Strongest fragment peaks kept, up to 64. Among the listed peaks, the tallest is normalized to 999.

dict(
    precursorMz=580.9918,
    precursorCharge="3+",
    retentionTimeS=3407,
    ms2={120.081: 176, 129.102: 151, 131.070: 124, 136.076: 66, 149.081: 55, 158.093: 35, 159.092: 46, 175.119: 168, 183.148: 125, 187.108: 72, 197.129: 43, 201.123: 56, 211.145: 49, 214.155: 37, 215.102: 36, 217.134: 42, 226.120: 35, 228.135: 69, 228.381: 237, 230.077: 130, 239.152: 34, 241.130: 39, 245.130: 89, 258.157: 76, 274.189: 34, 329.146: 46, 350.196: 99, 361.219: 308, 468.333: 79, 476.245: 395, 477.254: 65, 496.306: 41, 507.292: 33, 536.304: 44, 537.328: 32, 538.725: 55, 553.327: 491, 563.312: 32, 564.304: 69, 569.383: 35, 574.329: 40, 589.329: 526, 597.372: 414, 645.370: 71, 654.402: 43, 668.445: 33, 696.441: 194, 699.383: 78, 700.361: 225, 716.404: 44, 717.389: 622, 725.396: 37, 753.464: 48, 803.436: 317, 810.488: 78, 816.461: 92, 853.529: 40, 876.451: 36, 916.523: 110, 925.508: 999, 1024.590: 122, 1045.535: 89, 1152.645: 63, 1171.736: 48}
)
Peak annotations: [(120.08, "b2-NH3 2+"), (158.09, "y1-NH3"), (175.12, "y1"), (187.11, "int. SV"), (215.10, "int. DV"), (228.14, "int. VQ"), (230.08, "int. GGD"), (239.15, "b2-NH3"), (274.19, "y2"), (329.15, "int. VGGD"), (350.20, "y6-H2O 2+"), (361.22, "y3"), (468.33, "b4"), (476.25, "y4"), (589.33, "y5"), (597.37, "b5"), (668.45, "a6"), (696.44, "b6"), (699.38, "y6-H2O"), (700.36, "y6-NH3"), (717.39, "y6"), (725.40, "b14-H2O 2+"), (753.46, "b7"), (810.49, "b8"), (816.46, "y7"), (925.51, "b9"), (1024.59, "b10"), (1045.54, "y10"), (1152.65, "b11")]
Peptide call: VRLVEVGGDVQLDSVR
ID confidence: very high, 99%
Modifications: none
Calculated mass: 1739.9530 Da
Bond coverage: 12 of 15
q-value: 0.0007
Protein's organism: Homo sapiens
Order taken from the database: V1-V4

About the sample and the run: The study covers Homo sapiens and Mus musculus. The sample: material: differentiated dopaminergic neurons. Enzyme used for proteolysis: trypsin. Setup: Orbitrap Exploris 480, HCD.